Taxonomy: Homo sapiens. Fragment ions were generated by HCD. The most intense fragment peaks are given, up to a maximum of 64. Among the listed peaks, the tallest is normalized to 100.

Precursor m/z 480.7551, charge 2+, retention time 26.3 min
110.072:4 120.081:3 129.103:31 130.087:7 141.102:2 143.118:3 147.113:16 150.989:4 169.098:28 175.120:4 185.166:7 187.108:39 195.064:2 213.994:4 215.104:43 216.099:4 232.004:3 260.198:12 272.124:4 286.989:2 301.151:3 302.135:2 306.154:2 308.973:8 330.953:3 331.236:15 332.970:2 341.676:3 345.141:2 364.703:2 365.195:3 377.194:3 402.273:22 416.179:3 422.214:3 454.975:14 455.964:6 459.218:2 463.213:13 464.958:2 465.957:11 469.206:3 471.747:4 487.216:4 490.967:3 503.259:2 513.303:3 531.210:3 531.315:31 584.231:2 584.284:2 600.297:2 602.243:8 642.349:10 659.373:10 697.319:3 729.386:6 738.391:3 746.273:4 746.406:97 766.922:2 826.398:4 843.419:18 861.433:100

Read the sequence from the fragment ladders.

The precursor ion (m/z 480.7551, charge 2+) has a neutral mass of 959.496 Da.

Reading the y ions from the C-terminus, with water plus a proton (19.018) as the start:
y1 147.113: +128.095 = K
y2 260.198: +113.085 = L/I
y3 331.236: +71.038 = A
y4 402.273: +71.037 = A
y5 531.315: +129.042 = E
y6 659.373: +128.058 = Q
y7 746.406: +87.033 = S
y8 861.433: +115.027 = D
From the final y ion to the whole peptide (MH+): 99.07 = V

b-ion series, N-terminus onward, starting at 1.007 (a proton):
b2 215.104: +214.097 = a gap consistent with D + V
b3 302.135: +87.031 = S

The assignment is VDSQEAALK, and calculation gives its mass as 959.492 Da. The mass differences alone cannot distinguish L from I.

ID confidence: 0.99
Assignments:
mz,ion
129.103,y1-18
130.087,y1-17
147.113,y1
187.108,a2
215.104,b2
216.099,internal SQ
260.198,y2
272.124,internal EAA
302.135,b3
331.236,y3
345.141,internal SQE
364.703,y7-18^2+
365.195,y7-17^2+
402.273,y4
416.179,internal SQEA
422.214,y8-18^2+
471.747,precursor-18^2+
513.303,y5-18
531.315,y5
642.349,y6-17
659.373,y6
729.386,y7-17
746.406,y7
843.419,y8-18
861.433,y8